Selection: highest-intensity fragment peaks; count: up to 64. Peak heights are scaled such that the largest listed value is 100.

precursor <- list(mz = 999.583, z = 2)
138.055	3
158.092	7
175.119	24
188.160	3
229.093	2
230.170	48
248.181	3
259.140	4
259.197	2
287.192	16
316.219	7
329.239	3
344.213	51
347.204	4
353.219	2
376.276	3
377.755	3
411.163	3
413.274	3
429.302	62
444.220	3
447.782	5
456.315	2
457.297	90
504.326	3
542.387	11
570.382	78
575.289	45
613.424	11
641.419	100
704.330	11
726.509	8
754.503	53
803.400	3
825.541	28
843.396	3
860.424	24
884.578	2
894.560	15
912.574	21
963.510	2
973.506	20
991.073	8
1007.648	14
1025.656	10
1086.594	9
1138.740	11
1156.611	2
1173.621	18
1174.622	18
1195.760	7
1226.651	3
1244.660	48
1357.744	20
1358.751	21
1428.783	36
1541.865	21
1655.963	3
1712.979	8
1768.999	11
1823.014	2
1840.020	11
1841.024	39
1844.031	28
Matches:
1) [+229.1629]-GGILAIASLIGVEGGNATR (prob. 99%)
Calculated monoisotopic mass: 1997.1472 Da
Intensity explained: 87%
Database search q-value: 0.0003
From protein: Serine/threonine-protein kinase mTOR (MTOR, P42345)
Taxon: Homo sapiens
Identified fragments: 175.119 -> y1; 347.204 -> y3; 575.289 -> y6; 704.330 -> y7; 803.400 -> y8; 860.424 -> y9; 973.506 -> y10; 1086.594 -> y11; 1173.621 -> y12; 1244.660 -> y13; 1357.744 -> y14; 1428.783 -> y15; 1541.865 -> y16; 287.192 -> b1; 344.213 -> b2; 457.297 -> b3; 570.382 -> b4; 641.419 -> b5; 754.503 -> b6; 825.541 -> b7; 912.574 -> b8; 1025.656 -> b9; 1138.740 -> b10; 1195.760 -> b11; 158.092 -> y1-NH3; 259.140 -> y2-NH3; 444.220 -> y4-NH3; 843.396 -> y9-NH3; 1226.651 -> y13-H2O; 894.560 -> b8-H2O; 1007.648 -> b9-H2O; 259.197 -> a1; 316.219 -> a2; 429.302 -> a3; 542.387 -> a4; 613.424 -> a5; 726.509 -> a6; 884.578 -> a8; 991.073 -> prec-NH3++; 229.093 -> GGN internal; 230.170 -> tag ion; 1174.622 -> y12 13C; 1358.751 -> y14 13C

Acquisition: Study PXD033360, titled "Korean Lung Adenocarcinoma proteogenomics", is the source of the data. Biological source: Homo sapiens. Digestion of the proteins employed trypsin. The peptide ions were fragmented by HCD; the mass spectrometer was Q Exactive.